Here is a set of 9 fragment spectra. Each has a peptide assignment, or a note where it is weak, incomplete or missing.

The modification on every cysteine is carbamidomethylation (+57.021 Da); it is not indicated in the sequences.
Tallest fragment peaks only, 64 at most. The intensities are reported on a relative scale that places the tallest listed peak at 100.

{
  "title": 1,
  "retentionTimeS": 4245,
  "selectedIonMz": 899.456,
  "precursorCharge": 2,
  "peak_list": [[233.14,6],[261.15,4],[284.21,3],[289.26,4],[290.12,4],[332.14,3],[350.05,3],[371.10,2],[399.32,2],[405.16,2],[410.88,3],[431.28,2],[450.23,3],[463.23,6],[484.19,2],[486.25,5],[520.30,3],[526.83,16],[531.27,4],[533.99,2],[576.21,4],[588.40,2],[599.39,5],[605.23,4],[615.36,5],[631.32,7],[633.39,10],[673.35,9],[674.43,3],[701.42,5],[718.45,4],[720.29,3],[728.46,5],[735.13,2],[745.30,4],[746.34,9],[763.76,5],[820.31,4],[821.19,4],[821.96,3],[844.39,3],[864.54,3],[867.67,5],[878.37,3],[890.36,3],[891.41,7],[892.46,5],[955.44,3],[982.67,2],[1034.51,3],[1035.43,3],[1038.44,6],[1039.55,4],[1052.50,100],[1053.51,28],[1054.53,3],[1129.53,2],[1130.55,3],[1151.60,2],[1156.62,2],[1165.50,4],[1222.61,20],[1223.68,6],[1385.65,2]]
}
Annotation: y3 (405.16); y5 (631.32); y6 (745.30); y8 (955.44); y9 (1052.50); y9^2 (526.83); y10 (1165.50); y11 (1222.61); b2 (261.15); b4 (463.23); b5 (576.21); b6 (633.39); b7 (746.34); y9-18 (1034.51); b6-18 (615.36); b7-18 (728.46); a2 (233.14); a7 (718.45); y11 M+1 (1223.68)
Ranked matches:
  LFSDIGLPPINPEDDR	99%

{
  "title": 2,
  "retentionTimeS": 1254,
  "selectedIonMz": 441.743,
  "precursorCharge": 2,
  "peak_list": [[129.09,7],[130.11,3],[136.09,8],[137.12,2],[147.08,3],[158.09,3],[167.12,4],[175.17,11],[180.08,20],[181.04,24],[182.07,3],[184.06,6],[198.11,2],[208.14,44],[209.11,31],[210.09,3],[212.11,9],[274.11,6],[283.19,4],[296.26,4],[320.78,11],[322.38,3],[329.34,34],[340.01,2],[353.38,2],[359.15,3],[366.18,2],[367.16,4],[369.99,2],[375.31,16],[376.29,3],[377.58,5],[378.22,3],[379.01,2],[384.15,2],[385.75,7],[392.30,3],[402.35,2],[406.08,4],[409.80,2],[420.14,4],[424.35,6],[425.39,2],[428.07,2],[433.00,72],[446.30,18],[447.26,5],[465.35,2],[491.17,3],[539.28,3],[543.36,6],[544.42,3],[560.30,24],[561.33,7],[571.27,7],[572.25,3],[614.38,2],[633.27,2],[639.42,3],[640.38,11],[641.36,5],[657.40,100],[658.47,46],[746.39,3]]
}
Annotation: y1 (175.17); y3 (375.31); y4 (446.30); y5 (560.30); y6 (657.40); y6^2 (329.34); y1-17 (158.09); y5-17 (543.36); y6-18 (639.42); y6-17 (640.38); b2-18 (208.14); a2 (198.11); precursor-18^2 (433.00); y3 M+1 (376.29); y4 M+1 (447.26); y5-17 M+1 (544.42); y5 M+1 (561.33); y6-17 M+1 (641.36); y6 M+1 (658.47)
Ranked matches:
  QPPNATVR	99%

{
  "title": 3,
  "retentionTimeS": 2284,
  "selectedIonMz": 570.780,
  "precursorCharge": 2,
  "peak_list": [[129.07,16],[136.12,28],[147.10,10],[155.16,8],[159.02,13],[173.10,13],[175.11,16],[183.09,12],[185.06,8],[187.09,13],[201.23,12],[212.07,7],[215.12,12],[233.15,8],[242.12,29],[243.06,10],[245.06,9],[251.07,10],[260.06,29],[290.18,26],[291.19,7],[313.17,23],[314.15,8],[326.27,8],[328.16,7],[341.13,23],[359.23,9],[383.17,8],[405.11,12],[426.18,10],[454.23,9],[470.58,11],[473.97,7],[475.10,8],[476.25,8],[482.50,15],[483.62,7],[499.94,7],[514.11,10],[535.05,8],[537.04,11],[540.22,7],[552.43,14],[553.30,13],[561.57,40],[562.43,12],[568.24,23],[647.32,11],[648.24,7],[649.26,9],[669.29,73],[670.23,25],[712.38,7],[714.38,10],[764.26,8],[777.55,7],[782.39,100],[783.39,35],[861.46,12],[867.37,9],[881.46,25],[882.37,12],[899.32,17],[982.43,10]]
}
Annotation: y1 (175.11); y2 (290.18); y3 (405.11); y4 (568.24); y5 (669.29); y6 (782.39); y7 (881.46); y8 (982.43); b2 (159.02); b3 (260.06); b4 (359.23); b3-18 (242.12); b4-18 (341.13); b5-18 (454.23); precursor-18^2 (561.57); imm Y (136.12); y5 M+1 (670.23); y6 M+1 (783.39); y7 M+1 (882.37)
Ranked matches:
  TGTVLTYDDR	99%

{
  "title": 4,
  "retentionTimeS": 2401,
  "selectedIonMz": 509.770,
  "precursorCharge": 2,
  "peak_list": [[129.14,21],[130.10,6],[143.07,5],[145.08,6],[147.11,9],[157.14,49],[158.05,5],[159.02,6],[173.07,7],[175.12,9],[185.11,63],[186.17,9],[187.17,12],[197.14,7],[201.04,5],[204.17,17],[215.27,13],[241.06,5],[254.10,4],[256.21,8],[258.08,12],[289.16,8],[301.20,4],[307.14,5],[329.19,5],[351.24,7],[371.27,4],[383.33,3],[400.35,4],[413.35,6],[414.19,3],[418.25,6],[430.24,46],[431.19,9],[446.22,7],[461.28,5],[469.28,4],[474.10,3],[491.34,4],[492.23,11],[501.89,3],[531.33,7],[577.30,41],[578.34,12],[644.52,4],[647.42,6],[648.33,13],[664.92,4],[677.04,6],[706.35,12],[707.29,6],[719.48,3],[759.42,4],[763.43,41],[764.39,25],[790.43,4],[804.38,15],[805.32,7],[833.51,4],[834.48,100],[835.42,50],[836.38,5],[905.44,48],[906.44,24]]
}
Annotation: y1 (175.12); y4 (430.24); y5 (577.30); y5^2 (289.16); y6 (706.35); y7 (763.43); y8 (834.48); y9 (905.44); b2 (185.11); b3 (256.21); a2 (157.14); y4 M+1 (431.19); y5 M+1 (578.34); y6 M+1 (707.29); y7 M+1 (764.39); y8 M+1 (835.42); y9 M+1 (906.44)
Ranked matches:
  IAAGEFPSAR	99%

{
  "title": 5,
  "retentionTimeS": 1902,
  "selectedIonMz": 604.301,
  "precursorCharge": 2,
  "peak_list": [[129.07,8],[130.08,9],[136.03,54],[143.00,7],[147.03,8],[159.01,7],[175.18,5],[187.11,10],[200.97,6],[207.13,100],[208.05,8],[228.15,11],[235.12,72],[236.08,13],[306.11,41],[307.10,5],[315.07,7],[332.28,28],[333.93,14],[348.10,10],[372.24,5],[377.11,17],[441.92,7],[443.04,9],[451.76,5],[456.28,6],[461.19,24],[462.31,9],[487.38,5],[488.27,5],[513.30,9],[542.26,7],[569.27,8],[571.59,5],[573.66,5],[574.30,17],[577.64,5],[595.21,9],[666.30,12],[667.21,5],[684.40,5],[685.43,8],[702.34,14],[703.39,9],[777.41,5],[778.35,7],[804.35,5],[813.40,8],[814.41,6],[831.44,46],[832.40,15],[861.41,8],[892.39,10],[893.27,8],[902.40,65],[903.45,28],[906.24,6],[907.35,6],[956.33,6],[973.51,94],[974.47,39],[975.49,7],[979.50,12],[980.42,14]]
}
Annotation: y1 (147.03); y3 (332.28); y4 (461.19); y5 (574.30); y6 (702.34); y7 (831.44); y8 (902.40); y8^2 (451.76); y9 (973.51); y9^2 (487.38); y10^2 (569.27); b2 (235.12); b3 (306.11); b4 (377.11); y1-18 (129.07); y1-17 (130.08); y3-17 (315.07); y6-18 (684.40); y7-18 (813.40); a2 (207.13); precursor-18^2 (595.21); imm Y (136.03); y4 M+1 (462.31); y7 M+1 (832.40); y8 M+1 (903.45); y9 M+1 (974.47)
Ranked matches:
  AYAAEQIEGQK	99%

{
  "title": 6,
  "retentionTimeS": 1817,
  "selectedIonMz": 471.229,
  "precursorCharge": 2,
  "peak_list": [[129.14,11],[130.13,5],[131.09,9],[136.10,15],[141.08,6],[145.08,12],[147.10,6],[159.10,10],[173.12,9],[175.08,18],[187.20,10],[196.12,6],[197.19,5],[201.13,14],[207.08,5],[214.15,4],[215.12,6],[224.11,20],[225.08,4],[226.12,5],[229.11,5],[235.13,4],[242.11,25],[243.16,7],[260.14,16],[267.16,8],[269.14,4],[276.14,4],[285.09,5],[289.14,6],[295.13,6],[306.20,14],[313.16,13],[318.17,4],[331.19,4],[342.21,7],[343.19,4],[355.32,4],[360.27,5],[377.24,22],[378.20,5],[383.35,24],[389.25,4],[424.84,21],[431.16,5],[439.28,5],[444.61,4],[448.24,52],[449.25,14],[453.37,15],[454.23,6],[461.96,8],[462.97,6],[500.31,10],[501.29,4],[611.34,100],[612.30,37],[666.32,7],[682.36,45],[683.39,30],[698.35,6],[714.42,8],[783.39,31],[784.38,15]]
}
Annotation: y1 (175.08); y2 (306.20); y3 (377.24); y4 (448.24); y5 (611.34); y6 (682.36); y7 (783.39); b2 (159.10); b3 (260.14); b4 (331.19); y2-17 (289.14); y3-17 (360.27); y7-18^2 (383.35); b2-18 (141.08); b3-18 (242.11); b4-18 (313.16); a2 (131.09); imm Y (136.10); y3 M+1 (378.20); y4 M+1 (449.25); y5 M+1 (612.30); y7 M+1 (784.38)
Ranked matches:
  GTTAYAAMR	99%

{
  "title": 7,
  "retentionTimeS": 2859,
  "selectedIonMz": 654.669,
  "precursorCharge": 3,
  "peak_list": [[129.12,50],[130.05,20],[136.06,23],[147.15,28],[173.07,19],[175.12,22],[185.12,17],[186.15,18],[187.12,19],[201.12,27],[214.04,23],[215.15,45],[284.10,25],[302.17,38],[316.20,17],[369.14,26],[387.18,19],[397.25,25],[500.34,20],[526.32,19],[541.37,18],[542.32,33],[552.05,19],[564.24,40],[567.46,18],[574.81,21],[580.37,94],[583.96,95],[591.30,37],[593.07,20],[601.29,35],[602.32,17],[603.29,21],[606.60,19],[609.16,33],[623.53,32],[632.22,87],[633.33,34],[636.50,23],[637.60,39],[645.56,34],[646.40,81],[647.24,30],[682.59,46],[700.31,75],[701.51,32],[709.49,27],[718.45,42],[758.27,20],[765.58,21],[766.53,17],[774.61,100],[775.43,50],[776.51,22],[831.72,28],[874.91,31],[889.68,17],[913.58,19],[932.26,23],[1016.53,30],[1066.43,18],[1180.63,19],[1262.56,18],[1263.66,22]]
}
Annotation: y1 (175.12); y3^2 (201.12); y5 (603.29); y8 (913.58); y12^2 (682.59); y14^2 (774.61); y16^2 (874.91); y17^2 (932.26); b2 (215.15); b3 (302.17); y14-18^2 (765.58); b3-18 (284.10); b4-18 (397.25); a2 (187.12); a4 (387.18); a5 (500.34); y11^2 or b12^2 (632.22); y6 or b7 (700.31); y11 or b12 (1262.56)
Ranked matches:
  VDSIIATPDHNVPTTPER	99%

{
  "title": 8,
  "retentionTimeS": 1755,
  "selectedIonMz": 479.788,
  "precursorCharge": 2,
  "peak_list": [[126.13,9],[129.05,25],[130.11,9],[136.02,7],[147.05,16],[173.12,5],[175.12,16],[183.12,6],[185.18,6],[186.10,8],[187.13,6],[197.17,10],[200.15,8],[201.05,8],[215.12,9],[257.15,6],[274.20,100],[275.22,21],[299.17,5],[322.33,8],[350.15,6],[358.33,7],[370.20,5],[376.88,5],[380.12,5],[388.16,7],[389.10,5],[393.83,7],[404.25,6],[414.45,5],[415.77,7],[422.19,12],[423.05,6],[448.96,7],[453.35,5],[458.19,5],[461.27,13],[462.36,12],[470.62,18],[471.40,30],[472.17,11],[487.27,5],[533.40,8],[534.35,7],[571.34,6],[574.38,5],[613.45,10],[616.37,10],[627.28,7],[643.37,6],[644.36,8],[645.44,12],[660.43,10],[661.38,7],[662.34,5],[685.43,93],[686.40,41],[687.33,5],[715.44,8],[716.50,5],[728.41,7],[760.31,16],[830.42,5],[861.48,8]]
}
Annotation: y1 (175.12); y2 (274.20); y5 (616.37); y7 (830.42); y7^2 (415.77); b6 (685.43); y2-17 (257.15); b4-18 (453.35); precursor-18^2 (470.62); b6 M+1 (686.40)
Ranked matches:
  QLTQITVR	65%
  KQKVEAQK	5%
Another sequence also explains some of the peaks.

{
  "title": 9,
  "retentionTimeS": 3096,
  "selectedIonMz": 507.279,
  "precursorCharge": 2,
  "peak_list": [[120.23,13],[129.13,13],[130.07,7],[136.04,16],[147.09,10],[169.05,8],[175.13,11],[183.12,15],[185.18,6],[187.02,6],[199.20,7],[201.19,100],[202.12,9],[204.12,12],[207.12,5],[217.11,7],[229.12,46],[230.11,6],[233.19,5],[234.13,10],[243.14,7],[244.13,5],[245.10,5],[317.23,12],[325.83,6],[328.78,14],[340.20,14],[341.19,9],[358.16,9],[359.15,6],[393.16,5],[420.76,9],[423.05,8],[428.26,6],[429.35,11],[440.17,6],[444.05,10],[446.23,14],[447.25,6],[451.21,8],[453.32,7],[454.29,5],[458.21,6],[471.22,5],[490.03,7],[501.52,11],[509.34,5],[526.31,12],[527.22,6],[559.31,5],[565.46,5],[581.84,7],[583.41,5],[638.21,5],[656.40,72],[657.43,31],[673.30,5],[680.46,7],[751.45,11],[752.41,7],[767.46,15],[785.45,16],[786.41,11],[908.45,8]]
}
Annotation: y1 (147.09); y2 (204.12); y3 (317.23); y4 (446.23); y5 (559.31); y6 (656.40); y6^2 (328.78); y7 (785.45); b2 (229.12); b3 (358.16); y1-18 (129.13); y2-17 (187.02); y4-18 (428.26); y7-18 (767.46); b3-18 (340.20); a2 (201.19); y4 M+1 (447.25); y6 M+1 (657.43)
Ranked matches:
  DLEPIEIGK	99%

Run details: Protein cleavage by trypsin. Run on Orbitrap Fusion, fragmented with HCD. Fragments were measured at unit resolution, so match them within 0.5 m/z.